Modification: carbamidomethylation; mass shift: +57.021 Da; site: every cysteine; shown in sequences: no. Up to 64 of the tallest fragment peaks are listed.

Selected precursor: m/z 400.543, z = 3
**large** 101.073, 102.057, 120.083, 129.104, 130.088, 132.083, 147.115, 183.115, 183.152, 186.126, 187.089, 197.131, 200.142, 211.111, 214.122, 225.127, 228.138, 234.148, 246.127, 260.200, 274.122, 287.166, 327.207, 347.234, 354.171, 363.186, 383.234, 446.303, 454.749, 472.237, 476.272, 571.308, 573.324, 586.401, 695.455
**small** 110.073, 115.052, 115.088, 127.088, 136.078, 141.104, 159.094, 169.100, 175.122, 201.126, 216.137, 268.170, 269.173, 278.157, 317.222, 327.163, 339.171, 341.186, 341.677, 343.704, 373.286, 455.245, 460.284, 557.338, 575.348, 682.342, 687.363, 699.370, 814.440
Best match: SWQVQVGHMK (99%)
Molecular formula: C53H82N16O14S
Cleavages seen: 6 of 9
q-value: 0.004
Neutral mass: 1198.607 Da
Marked peaks:
y1 147.12
y1-H2O 129.10
a2 246.13
y1-NH3 130.09
y4 472.24
imm(Q) 101.07
b2 274.12
y5 571.31
y8-NH3^2+ 455.25
imm(H) 110.07
y2 278.16
imm(W) 159.09
y6-NH3 682.34
y6 699.37
y6-NH3^2+ 341.68

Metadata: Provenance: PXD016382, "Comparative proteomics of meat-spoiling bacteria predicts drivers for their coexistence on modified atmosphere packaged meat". Sample conditions: material: bacterial cells; medium: meat simulation medium; time: exponential growth phase. Protein digestion was performed with trypsin. Fragmentation was carried out by HCD, with Q Exactive HF-X as the instrument.